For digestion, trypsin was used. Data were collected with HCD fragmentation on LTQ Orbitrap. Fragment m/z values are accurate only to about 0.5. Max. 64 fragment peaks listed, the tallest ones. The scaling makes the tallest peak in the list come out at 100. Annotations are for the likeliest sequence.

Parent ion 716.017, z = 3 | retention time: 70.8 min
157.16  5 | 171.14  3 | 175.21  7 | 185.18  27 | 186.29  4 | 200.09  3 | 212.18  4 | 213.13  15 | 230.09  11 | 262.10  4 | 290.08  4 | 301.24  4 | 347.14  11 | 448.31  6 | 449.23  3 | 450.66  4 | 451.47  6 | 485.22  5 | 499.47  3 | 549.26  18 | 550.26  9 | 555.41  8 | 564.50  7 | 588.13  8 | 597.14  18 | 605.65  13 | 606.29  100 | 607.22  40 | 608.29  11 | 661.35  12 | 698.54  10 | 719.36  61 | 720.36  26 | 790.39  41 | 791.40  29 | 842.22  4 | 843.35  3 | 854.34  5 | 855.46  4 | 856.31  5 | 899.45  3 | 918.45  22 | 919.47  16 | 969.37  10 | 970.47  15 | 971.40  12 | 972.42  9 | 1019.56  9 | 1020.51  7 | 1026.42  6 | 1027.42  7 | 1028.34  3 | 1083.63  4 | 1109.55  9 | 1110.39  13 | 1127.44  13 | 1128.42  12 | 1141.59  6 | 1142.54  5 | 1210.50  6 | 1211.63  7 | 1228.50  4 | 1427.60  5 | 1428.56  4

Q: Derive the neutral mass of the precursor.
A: In daltons, 2145.029, from (m/z − 1.00728) × 3.

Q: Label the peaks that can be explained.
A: 157.16 is y1-H2O | 175.21 is y1 | 185.18 is a2 | 213.13 is b2 | 448.31 is y3 | 485.22 is b8^2 | 549.26 is y4 | 550.26 is y4 M+1 | 555.41 is b10-H2O^2 | 564.50 is b10^2 | 606.29 is y5 | 607.22 is y5 M+1 | 719.36 is y6 | 720.36 is y6 M+1 | 790.39 is y7 | 854.34 is b7 | 918.45 is y8 | 919.47 is y8 M+1 | 969.37 is b8 | 1019.56 is y9 | 1020.51 is y9 M+1 | 1026.42 is b9 | 1109.55 is b10-H2O | 1127.44 is b10 | 1210.50 is b11-H2O | 1228.50 is b11 | 1427.60 is b13 | 1428.56 is b13 M+1

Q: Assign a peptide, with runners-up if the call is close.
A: LVFDHQNDGTTQALGTC[+57.0215]LR [firm, 99%]